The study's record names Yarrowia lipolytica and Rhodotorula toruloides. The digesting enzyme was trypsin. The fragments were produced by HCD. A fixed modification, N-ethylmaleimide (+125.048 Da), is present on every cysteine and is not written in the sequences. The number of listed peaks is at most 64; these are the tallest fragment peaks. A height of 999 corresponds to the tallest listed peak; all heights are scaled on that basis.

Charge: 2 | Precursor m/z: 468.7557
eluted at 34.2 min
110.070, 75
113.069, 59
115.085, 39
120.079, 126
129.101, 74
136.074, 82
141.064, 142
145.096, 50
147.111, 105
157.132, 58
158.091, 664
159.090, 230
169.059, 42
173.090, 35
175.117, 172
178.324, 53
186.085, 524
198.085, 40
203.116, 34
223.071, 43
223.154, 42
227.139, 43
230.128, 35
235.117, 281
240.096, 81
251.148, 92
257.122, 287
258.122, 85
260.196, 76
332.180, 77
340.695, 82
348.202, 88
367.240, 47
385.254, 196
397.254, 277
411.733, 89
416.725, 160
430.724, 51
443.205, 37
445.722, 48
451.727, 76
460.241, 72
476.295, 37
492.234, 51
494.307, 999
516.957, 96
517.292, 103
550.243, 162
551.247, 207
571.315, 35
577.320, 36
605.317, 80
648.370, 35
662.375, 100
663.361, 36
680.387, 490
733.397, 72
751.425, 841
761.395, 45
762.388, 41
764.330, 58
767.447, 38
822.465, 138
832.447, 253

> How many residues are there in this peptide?
8 residues long.

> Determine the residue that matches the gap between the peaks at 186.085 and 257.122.
Subtraction gives 71.037, which matches the residue mass of alanine (A) (71.037).

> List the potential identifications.
NAAWPHIK, near certain

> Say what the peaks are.
147.111,y1
260.196,y2
397.254,y3
494.307,y4
680.387,y5
340.695,y5 2+
751.425,y6
822.465,y7
411.733,y7 2+
186.085,b2
257.122,b3
443.205,b4
129.101,y1-H2O
476.295,y4-H2O
663.361,y5-NH3
332.180,y5-NH3 2+
169.059,b2-NH3
240.096,b3-NH3
158.091,a2
460.241,precursor-NH3 2+
223.154,internal HI-CO
230.128,internal AW-CO
235.117,internal PH
251.148,internal HI
258.122,internal AW
348.202,internal PHI
492.234,internal AWPH
110.070,imm H
159.090,imm W

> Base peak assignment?
For m/z 494.307, the assignment is y4: the last 4 residues (PHIK), charge 1+.

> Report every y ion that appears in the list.
y1, y2, y3, y4, y5, y6 and y7.